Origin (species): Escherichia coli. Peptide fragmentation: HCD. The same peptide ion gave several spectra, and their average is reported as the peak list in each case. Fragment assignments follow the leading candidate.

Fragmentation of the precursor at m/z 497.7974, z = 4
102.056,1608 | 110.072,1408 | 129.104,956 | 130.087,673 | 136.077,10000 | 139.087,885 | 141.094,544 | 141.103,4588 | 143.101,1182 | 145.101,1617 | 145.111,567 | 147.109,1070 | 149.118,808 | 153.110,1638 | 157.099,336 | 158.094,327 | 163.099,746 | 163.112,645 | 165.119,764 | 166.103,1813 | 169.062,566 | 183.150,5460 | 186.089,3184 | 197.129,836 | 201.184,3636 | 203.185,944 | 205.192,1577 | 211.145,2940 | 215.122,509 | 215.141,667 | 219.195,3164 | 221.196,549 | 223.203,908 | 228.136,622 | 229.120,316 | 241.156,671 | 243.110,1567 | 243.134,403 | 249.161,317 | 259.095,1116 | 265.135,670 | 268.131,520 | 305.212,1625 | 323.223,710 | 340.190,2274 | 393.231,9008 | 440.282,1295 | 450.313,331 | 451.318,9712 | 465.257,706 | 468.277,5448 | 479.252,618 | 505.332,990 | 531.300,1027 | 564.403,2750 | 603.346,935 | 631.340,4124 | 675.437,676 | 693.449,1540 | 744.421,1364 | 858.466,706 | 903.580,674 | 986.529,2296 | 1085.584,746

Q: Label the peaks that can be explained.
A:
- y1 +K[iTRAQ8plex], 451.318
- y2 +I, 564.403
- y3 +E, 693.449
- y5 +PI, 903.580
- b1 +[iTRAQ8plex]-Y, 468.277
- b2 +Y, 631.340
- b3 +L, 744.421
- b4 +N, 858.466
- b6 +AG, 986.529
- b7 +V, 1085.584
- y3-H2O, 675.437
- a1, 440.282
- a2, 603.346
- int(AGV), 228.136
- int(NAG), 243.110
- int(PIE), 340.190
- immonium E, 102.056
- immonium Y, 136.077
- tag ion, 305.212

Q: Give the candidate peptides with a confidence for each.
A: [iTRAQ8plex]-YYLNAGVPIEIK[iTRAQ8plex] - high, 99%

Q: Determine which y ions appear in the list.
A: y1, y2, y3 and y5.

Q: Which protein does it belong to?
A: Universal stress protein E (uspE, P0AAC0), residues 78 to 89.

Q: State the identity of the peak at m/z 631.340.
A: m/z 631.340 is labelled b2, which refers to the first 2 residues (YY), charge 1+.

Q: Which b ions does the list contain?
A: b1, b2, b3, b4, b6 and b7.